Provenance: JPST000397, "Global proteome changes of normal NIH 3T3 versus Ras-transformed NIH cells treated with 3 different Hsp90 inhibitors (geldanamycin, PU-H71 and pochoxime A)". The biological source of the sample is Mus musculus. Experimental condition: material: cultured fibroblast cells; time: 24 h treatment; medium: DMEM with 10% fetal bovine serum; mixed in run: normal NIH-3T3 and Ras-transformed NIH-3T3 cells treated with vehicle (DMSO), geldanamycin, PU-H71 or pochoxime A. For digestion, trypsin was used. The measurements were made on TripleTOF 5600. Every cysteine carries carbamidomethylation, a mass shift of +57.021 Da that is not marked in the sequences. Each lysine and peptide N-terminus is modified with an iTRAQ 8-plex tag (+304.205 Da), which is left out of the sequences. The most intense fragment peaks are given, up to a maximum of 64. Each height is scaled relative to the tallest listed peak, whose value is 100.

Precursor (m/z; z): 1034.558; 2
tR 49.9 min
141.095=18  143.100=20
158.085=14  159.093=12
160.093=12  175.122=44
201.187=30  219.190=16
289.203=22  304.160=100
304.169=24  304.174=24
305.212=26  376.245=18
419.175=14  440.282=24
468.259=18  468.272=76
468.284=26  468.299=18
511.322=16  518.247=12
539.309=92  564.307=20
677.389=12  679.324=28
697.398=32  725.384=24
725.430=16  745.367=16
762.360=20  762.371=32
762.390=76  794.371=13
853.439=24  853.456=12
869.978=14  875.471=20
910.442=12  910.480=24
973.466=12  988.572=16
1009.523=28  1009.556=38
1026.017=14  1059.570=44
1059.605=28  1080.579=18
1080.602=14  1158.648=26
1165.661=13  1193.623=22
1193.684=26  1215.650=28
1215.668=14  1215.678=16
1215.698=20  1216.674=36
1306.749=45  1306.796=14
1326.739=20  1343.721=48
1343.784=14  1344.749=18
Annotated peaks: 175.122 -> y1 +R; 304.160 -> y2 +E; 518.247 -> y4 +VD; 762.371 -> y6 +PF; 875.471 -> y7 +L; 1059.570 -> y9 +AL; 1158.648 -> y10 +V; 1215.668 -> y11 +G; 1343.721 -> y12 +Q; 468.272 -> b1 +Y; 539.309 -> b2 +A; 725.384 -> b3 +W; 853.456 -> b4 +Q; 910.480 -> b5 +G; 1009.556 -> b6 +V; 1080.579 -> b7 +A; 1193.684 -> b8 +L; 1306.749 -> b9 +L; 440.282 -> a1; 511.322 -> a2; 697.398 -> a3; 1165.661 -> a8; 159.093 -> W immonium; 305.212 -> whole tag
Candidate: YAWQGVALLPFVDER
Est. probability: 0.99
Other possibilities: none
Elemental formula: C91[13C]7H146N23[15N]O25
Share of listed intensity explained: 50%
Backbone bonds with an ion: 12 of 14
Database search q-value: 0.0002
Source protein: 5'-3' exoribonuclease 2 (Xrn2, Q9DBR1)
Location: 642-656
Species: Mus musculus
Observed mass: 2067.101 Da
Residues the ladder does not order: P10-F11, V12-D13